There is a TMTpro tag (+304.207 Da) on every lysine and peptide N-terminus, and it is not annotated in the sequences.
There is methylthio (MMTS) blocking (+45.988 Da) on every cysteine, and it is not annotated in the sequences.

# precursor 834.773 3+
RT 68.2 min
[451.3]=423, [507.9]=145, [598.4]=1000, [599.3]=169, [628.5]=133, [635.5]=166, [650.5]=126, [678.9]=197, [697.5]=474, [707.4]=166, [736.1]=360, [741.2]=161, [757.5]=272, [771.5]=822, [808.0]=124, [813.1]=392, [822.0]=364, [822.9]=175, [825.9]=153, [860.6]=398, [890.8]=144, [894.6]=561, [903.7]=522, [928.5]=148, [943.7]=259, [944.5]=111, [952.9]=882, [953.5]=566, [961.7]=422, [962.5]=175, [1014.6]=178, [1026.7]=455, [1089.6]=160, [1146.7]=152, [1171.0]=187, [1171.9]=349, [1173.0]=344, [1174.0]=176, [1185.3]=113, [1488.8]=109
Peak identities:
451.3 → y1
507.9 → b6^2
598.4 → y2
599.3 → y2+i
628.5 → b3
650.5 → b11^2 or y11-H2O^2
678.9 → b12^2 or y12-H2O^2
697.5 → y3
707.4 → b13^2 or y13-H2O^2
736.1 → b14^2
757.5 → b4
771.5 → b15^2
813.1 → b16-H2O^2
822.0 → b16^2
860.6 → y4
894.6 → b17-H2O^2
903.7 → b17^2
943.7 → b5 or y5-H2O
952.9 → b18^2
961.7 → y5
962.5 → y5+i
1014.6 → b6
1026.7 → b19^2
1089.6 → y7
1146.7 → y8
1488.8 → y14
Interpretation: SVHEWAGGGGGGGGATYVFK
Match confidence: 99%
Mods: only the fixed ones | Chemical formula: C101[13C]14H170N26[15N]4O32 | Theoretical neutral mass: 2501.2949 Da | Cleavages seen: 11 of 19 | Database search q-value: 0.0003 | Source protein: ALK tyrosine kinase receptor (ALK, Q9UM73) | Species: Homo sapiens

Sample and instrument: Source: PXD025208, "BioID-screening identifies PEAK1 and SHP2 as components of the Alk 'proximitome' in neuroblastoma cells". The sample is from Homo sapiens. Experimental condition: strain: neuroblastoma cell line expressing inducible ALK-BirA*; material: cells; extract: streptavidin pull-down of biotinylated proteins. Enzymatic digestion was performed using trypsin. Spectra were acquired by CID fragmentation; the instrument was Orbitrap Fusion Lumos. Expect fragment mass errors of up to 0.5 m/z.